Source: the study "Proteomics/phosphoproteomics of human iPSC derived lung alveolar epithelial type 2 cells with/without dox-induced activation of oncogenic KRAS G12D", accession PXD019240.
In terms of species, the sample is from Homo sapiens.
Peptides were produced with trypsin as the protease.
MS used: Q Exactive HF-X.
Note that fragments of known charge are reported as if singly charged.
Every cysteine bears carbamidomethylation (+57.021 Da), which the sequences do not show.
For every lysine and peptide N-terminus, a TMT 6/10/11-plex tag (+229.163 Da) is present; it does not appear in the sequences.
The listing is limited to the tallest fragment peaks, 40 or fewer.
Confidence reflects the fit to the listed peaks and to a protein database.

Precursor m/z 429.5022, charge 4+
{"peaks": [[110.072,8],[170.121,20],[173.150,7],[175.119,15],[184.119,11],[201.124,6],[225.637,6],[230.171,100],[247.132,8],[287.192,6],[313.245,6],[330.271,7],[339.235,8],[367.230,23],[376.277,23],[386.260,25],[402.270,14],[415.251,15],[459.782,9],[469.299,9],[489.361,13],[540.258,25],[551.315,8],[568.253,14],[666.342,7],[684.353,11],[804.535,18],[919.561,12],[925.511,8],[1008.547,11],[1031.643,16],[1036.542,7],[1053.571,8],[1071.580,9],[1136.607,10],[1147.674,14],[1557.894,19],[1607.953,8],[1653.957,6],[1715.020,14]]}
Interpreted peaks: 175.119 y1 +R, 402.270 y5++, 459.782 y6++ +D, 1031.643 y7 +L, 367.230 b1 +H, 184.119 b1++, 684.353 b4 +TTD, 225.637 b2-H2O++, 551.315 b3-H2O, 666.342 b4-H2O, 339.235 a1, 110.072 immonium H, 230.171 whole tag
Putative peptide: HTTDLDASKIR
Est. probability: 99%
PTMs: only the fixed ones
Elemental formula: C68[13C]8H129N19[15N]2O23
Monoisotopic mass: 1713.9779 Da
Precursor mass error: +1.0 ppm
Intensity explained: 42%
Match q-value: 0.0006
Source protein: Creatine kinase U-type, mitochondrial (CKMT1A, P12532)
Residues: 140-150
Protein's organism: Homo sapiens
Neutral mass: 1713.980 Da
Stretches of unproven order: T2-D4, A7-I10